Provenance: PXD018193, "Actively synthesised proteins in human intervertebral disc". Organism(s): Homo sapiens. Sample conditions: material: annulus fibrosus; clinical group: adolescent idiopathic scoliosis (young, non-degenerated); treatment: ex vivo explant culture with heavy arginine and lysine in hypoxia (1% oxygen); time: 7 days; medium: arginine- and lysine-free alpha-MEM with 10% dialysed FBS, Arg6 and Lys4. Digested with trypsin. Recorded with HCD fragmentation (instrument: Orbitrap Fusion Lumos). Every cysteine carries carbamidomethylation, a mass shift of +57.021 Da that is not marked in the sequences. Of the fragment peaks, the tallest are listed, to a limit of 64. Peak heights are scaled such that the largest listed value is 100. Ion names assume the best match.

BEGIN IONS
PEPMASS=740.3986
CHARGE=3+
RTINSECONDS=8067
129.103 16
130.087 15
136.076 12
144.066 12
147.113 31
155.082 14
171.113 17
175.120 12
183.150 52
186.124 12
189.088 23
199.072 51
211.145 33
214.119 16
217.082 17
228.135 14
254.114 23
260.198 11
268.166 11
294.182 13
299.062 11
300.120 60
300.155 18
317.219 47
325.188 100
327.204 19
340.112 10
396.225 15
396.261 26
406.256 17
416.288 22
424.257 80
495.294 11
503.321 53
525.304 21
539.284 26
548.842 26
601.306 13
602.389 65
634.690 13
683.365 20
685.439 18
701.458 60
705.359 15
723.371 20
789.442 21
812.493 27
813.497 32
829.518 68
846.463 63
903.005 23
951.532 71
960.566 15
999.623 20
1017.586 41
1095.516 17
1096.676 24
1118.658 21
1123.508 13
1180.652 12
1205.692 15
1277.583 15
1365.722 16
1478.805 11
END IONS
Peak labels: no assignments
Matches: not identified
Observed mass: 2218.174 Da